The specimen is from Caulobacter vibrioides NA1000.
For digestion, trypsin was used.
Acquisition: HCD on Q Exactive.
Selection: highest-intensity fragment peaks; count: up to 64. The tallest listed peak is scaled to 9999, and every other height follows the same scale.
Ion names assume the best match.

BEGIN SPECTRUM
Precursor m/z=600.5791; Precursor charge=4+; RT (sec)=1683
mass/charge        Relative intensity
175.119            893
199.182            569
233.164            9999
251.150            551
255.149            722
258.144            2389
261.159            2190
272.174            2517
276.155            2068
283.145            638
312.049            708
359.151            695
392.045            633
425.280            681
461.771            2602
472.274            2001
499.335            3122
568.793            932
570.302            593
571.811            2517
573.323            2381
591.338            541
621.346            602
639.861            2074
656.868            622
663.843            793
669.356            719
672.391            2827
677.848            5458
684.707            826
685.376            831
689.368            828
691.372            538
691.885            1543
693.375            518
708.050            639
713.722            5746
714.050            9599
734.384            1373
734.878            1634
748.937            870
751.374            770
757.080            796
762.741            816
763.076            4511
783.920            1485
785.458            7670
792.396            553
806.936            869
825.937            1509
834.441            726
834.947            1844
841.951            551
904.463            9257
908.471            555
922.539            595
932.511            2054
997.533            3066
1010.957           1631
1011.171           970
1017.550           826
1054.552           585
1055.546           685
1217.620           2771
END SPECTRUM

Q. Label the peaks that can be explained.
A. 233.164 -> a2+, 258.144 -> y2-H2O+, 261.159 -> b2+, 276.155 -> y2+, 461.771 -> y8++, 472.274 -> y4+, 571.811 -> y10++, 573.323 -> y5+, 672.391 -> y6+, 677.848 -> y12++, 684.707 -> y18+++, 713.722 -> y19+++, 714.050 -> y19+++ iso1, 762.741 -> y20+++, 922.539 -> y8+, 1017.550 -> y18-H2O++

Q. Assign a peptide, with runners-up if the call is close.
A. LFSTVLRLDPDGYHLVTPVEK (0.99)

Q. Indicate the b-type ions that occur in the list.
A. b2.

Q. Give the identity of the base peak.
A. What appears at m/z 233.164 is a2+, namely the first 2 residues (LF), charge 1+, minus CO.

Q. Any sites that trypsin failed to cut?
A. The enzyme failed to cut after R7, giving a count of 1.